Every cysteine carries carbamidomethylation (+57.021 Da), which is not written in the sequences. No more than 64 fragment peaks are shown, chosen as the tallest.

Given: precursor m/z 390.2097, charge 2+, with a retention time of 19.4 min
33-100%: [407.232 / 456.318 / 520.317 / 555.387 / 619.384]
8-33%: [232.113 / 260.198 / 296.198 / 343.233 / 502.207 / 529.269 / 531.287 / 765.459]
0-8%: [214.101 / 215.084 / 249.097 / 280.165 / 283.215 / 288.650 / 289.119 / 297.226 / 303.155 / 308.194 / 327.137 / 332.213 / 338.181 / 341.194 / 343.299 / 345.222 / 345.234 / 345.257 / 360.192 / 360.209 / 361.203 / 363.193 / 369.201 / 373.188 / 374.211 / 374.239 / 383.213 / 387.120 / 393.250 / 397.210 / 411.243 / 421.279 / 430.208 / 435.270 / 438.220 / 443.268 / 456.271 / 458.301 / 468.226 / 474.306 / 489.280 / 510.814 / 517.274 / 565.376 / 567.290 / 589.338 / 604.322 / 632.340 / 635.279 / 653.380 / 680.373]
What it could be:
1. QMLPPPP (70%)
Interpreted peaks: 232.113 a2 | 373.188 b3 | 407.232 y4 | 520.317 y5 | 567.290 b5

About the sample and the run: The sample material stems from Mus musculus. Experimental condition: material: bone marrow myeloma cells; treatment: immunoprecipitation with anti-YBX1 antibody; extract: YBX1 immunoprecipitate, in-gel trypsin digest. Protein cleavage by trypsin. Instrument: Q Exactive HF; fragmentation: CID.